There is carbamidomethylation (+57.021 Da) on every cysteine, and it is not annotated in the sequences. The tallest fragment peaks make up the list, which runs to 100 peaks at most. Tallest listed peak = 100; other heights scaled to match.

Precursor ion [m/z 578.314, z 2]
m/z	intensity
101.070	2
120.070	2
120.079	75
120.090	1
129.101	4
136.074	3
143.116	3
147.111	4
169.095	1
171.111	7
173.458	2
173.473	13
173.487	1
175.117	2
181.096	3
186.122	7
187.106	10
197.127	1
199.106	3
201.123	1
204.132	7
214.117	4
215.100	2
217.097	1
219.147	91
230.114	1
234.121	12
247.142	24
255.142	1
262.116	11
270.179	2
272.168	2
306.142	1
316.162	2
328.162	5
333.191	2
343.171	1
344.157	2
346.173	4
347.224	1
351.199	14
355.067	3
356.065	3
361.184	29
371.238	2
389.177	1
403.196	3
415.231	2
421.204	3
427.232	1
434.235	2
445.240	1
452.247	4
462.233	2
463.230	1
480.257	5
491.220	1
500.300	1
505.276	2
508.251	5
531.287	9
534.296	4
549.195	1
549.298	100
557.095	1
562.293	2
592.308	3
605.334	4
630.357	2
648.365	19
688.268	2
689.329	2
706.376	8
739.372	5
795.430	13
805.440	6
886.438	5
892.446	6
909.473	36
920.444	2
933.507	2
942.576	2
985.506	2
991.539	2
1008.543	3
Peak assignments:
immonium F: 120.079
y1-H2O: 129.101
y1: 147.111
PT-CO internal: 171.111
PT-H2O internal: 181.096
y2-H2O: 186.122
y2-NH3: 187.106
VP internal: 197.127
PT internal: 199.106
y2: 204.132
VN internal: 214.117
a2: 219.147
NF-CO internal: 234.121
b2: 247.142
NF internal: 262.116
TFG internal: 306.142
PTF-H2O internal: 328.162
a3: 333.191
b3-H2O: 343.171
b3-NH3: 344.157
PTF internal: 346.173
y3: 351.199
b3: 361.184
PTFG internal: 403.196
y4-H2O: 434.235
FVPT internal: 445.240
y4: 452.247
a4: 480.257
b4-NH3: 491.220
b4: 508.251
y5-H2O: 531.287
y5: 549.298
y6-H2O: 630.357
y6: 648.365
y7: 795.430
y8-NH3: 892.446
y8: 909.473
y9: 1008.543
First choice: FVNFVPTFGK
Certainty: 99%
Modifications: none; Calculated monoisotopic mass: 1154.6124 Da; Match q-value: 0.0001; Measured neutral mass: 1154.613 Da
Further peaks fit a co-eluting peptide: DVDTQELQVTAYVPR, 3+, precursor 578.63. Ions: y1 175.117, b2 215.100, y2 272.168, y3 371.238, y4 534.296, y5 605.334, b6 688.268, y8 933.507

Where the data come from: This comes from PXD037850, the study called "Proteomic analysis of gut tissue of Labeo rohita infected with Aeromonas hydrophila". The specimen is from Labeo rohita. Sample details: material: intestine tissue; treatment: vehicle (PBS injection); time: 48 hours post infection. Proteolysis: trypsin. MS instrument: Orbitrap Fusion | fragmentation: HCD.